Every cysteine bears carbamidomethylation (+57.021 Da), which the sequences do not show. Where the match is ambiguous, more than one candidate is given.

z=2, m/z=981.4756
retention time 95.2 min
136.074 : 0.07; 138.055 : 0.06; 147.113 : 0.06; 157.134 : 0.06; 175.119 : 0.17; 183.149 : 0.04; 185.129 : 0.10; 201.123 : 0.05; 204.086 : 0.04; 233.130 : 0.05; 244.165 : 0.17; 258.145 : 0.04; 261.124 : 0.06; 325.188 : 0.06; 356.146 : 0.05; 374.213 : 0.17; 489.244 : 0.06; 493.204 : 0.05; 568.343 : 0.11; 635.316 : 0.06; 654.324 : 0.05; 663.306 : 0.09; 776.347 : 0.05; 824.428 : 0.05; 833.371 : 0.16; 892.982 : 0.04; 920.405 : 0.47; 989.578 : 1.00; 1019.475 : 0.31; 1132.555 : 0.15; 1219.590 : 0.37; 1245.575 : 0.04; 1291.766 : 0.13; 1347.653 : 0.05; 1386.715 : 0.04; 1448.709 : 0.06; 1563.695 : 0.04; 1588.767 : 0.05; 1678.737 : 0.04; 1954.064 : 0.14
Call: ALVDDTQSLVSGTGEDQAR (very high, 99%)
Formula: C79H132N24O34
Matched intensity: 48%
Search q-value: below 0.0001
Interpreted peaks: 920.405 y9 | 1219.590 y12 | 1019.475 y10 | 374.213 y3 | 175.119 y1 | 833.371 y8 | 1132.555 y11 | 185.129 b2 | 157.134 a2 | 489.244 y4 | 1448.709 y14 | 776.347 y7 | 1347.653 y13 | 201.123 int. SL | 1678.737 y16 | 1563.695 y15

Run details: The sample comes from Schistosoma mansoni. Recorded for this sample: material: male posterior third (back end); time: adult, 45 days after mouse infection; sex: male. Enzymatic digestion was performed using trypsin.